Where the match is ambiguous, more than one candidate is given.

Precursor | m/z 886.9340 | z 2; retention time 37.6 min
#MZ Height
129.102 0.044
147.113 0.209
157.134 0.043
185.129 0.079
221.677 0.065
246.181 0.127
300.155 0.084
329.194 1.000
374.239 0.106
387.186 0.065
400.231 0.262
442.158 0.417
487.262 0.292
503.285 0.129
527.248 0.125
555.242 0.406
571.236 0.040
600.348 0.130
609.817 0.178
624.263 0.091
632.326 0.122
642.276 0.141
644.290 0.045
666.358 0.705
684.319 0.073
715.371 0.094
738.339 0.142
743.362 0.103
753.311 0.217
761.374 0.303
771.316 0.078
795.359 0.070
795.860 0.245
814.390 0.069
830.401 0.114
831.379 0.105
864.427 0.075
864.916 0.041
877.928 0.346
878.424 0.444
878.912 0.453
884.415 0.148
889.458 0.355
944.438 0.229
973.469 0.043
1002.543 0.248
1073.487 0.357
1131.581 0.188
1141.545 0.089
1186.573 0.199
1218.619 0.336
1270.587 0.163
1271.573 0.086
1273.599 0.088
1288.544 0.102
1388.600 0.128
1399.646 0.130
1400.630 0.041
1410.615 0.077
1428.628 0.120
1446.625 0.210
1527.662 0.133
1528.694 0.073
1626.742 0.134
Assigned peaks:
* 147.113 = y1 +K
* 246.181 = y2 +V
* 374.239 = y3 +Q
* 503.285 = y4 +E
* 632.326 = y5 +E
* 761.374 = y6 +E
* 889.458 = y7 +K
* 1002.543 = y8 +I
* 1131.581 = y9 +E
* 1218.619 = y10 +S
* 609.817 = y10^2
* 666.358 = y11^2 +L
* 442.158 = b4
* 555.242 = b5 +L
* 642.276 = b6 +S
* 771.316 = b7 +E
* 884.415 = b8 +I
* 1141.545 = b10 +KE
* 1270.587 = b11 +E
* 1399.646 = b12 +E
* 1527.662 = b13 +Q
* 1626.742 = b14 +V
* 129.102 = y1-H2O
* 743.362 = y6-H2O
* 624.263 = b6-H2O
* 753.311 = b7-H2O
* 527.248 = a5
* 877.928 = parent-H2O^2
* 878.424 = parent-NH3^2
Candidate sequences:
- [-17.0265]-QNTDLSEIKEEEQVK: 0.99
Modified residues: cyclisation to pyroglutamate on the N-terminus
Chemical formula: C74H121N19O31
Monoisotopic mass: 1771.8476 Da
Precursor mass error: +3.3 ppm
Matched intensity: 54%
Cleavages seen: 11 of 14
Organism: Homo sapiens
Observed mass: 1771.853 Da
Residues whose order the peaks leave open: Q1-D4
Apparently also in the isolation window: ALDSNSLENDDLSAPGR [z=2] - b2 185.129, b3 300.155, y3 329.194, b4 387.186, y4 400.231, y5 487.262, y6 600.348, y7 715.371, y8 830.401, b9 944.438, y10 1073.487, y11 1186.573, y12 1273.599

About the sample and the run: organism=Homo sapiens. The spectra were recorded with HCD fragmentation.